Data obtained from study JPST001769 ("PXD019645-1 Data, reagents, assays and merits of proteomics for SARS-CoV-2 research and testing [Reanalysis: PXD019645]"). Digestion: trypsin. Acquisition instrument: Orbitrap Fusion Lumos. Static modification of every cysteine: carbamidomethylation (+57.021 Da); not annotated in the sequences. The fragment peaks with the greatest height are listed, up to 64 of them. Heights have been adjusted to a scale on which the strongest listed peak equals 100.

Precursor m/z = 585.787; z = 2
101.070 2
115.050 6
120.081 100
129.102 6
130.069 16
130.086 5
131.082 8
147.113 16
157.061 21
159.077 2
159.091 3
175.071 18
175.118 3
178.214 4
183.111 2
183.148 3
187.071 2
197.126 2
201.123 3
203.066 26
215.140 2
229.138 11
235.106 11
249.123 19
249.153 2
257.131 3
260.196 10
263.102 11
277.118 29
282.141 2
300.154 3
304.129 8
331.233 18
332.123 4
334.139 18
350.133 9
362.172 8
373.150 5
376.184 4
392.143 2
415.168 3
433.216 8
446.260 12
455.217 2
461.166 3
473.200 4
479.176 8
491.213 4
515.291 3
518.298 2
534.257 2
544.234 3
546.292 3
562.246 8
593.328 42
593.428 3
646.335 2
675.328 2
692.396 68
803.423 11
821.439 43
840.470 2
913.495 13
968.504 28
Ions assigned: immonium F = 120.081; y1-H2O = 129.102; y1-NH3 = 130.086; y1 = 147.113; internal-DA-CO = 159.077; a2 = 175.071; internal-DA = 187.071; b2 = 203.066; internal-DF-CO = 235.106; internal-FE-CO = 249.123; y2 = 260.196; internal-DF = 263.102; internal-FE = 277.118; internal-DAL = 300.154; y3 = 331.233; b3-H2O = 332.123; internal-FDA = 334.139; b3 = 350.133; internal-VFD = 362.172; internal-FEV = 376.184; internal-DFE = 392.143; y4 = 446.260; b4-H2O = 461.166; b4 = 479.176; internal-DFEV = 491.213; y5 = 593.328; y6 = 692.396; y7-H2O = 803.423; y7 = 821.439; y8 = 968.504
Suggested sequence: SDFEVFDALK
Match probability: 0.99
Explained intensity: 77%
Cleavages seen: 8 of 9
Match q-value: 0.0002
Observed mass: 1169.559 Da
Order not shown by the fragments: S1-D2